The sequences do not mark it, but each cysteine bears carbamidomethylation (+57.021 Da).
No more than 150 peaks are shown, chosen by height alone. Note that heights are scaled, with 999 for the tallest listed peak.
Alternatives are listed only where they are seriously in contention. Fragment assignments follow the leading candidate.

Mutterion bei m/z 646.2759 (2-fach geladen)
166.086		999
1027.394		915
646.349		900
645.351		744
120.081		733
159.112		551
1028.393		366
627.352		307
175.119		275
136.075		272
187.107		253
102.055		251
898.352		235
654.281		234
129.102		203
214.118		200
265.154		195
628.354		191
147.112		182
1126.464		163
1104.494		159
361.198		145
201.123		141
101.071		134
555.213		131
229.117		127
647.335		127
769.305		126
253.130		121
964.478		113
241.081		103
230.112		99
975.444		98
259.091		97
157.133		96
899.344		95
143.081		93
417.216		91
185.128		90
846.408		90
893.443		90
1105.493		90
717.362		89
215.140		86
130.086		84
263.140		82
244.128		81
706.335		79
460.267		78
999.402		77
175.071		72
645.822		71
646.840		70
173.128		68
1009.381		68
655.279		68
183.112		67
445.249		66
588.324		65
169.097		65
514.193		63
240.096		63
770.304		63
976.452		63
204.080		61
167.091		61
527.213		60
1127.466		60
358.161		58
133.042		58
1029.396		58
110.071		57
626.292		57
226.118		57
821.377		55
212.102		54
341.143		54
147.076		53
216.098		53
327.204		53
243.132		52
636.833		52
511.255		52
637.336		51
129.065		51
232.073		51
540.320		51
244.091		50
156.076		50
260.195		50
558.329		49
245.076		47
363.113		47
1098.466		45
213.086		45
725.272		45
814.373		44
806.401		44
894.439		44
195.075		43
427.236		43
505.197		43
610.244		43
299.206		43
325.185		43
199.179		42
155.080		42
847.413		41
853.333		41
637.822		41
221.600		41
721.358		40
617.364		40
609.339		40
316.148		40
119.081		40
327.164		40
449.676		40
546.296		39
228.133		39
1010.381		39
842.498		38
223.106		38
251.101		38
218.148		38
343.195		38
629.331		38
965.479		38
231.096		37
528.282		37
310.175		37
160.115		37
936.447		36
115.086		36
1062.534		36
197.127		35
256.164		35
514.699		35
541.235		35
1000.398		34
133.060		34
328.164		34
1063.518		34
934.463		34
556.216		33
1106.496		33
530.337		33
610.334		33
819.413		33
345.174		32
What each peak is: 166.086 [y1]; 265.154 [y2]; 175.071 [b2]; 555.213 [b5]; 654.281 [b6]; 769.305 [b7]; 898.352 [b8]; 449.676 [b8++]; 1027.394 [b9]; 1126.464 [b10]; 1009.381 [b9-H2O]; 505.197 [b9-H2O++]; 147.076 [a2]; 626.292 [a6]; 999.402 [a9]; 1098.466 [a10]; 358.161 [int(EEV)]; 101.071 [immonium Q]; 102.055 [immonium E]; 110.071 [immonium H]; 120.081 [immonium F]; 167.091 [y1 13C]; 556.216 [b5 13C]; 655.279 [b6 13C]; 770.304 [b7 13C]; 1000.398 [a9 13C]; 1010.381 [b9-H2O 13C]; 1028.393 [b9 13C]; 1029.396 [b9 13C2]; 1127.466 [b10 13C]
Hits: {"SSQDHVDEEVF": "99%"}
Chemical formula: C54H78N14O23 | Backbone bonds with an ion: 7 of 10 | Protein match: Serine/threonine-protein kinase RIO1 (RIOK1, Q9BRS2) | Protein's organism: Homo sapiens | Precursor neutral mass: 1290.537 Da | Cleavage: one end was not made by the enzyme

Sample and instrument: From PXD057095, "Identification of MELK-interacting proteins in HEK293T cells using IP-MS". Organism(s): Homo sapiens. Sample details: strain: HEK293T; material: cell lysate; extract: anti-FLAG immunoprecipitate, 3×FLAG peptide eluate; time: 48 h after transfection. Protease: trypsin. Acquisition details: instrument Q Exactive HF, fragmentation HCD.